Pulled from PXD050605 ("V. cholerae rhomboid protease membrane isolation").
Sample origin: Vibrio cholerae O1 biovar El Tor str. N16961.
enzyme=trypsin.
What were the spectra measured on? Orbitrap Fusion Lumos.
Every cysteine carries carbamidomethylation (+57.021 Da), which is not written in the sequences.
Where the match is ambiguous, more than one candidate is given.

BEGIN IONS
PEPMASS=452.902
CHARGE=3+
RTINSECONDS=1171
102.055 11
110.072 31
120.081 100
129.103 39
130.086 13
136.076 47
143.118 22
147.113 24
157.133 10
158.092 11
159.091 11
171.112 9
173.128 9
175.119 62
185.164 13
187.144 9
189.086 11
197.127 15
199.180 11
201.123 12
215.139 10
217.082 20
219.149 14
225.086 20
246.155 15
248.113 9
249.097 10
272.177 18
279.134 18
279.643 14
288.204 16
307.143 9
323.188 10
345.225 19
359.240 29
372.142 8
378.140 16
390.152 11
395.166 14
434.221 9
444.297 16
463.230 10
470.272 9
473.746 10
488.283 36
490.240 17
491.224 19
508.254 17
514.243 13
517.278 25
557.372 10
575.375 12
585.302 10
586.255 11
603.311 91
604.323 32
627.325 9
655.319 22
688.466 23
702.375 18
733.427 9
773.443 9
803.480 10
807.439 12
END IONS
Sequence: QHEIFVDEALR, very high
PTMs: none | Elemental formula: C60H93N17O19 | Calculated mass: 1355.6834 Da | Cleavages seen: 8 of 10 | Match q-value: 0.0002 | Source protein: Quinolinate synthase (nadA, Q9KR14) | Location: 318-328 | Taxon: Vibrio cholerae | Precursor neutral mass: 1355.684 Da
What each peak is:
| m/z | ion |
|---|---|
| 102.06 | imm(E) |
| 110.07 | imm(H) |
| 120.08 | imm(F) |
| 158.09 | y1-NH3 |
| 175.12 | y1 |
| 248.11 | b2-H2O |
| 249.10 | b2-NH3 |
| 288.20 | y2 |
| 359.24 | y3 |
| 378.14 | b3-NH3 |
| 395.17 | b3 |
| 470.27 | y4-H2O |
| 488.28 | y4 |
| 490.24 | b4-H2O |
| 491.22 | b4-NH3 |
| 508.25 | b4 |
| 585.30 | y5-H2O |
| 603.31 | y5 |
| 627.33 | a5 |
| 655.32 | b5 |
| 702.38 | y6 |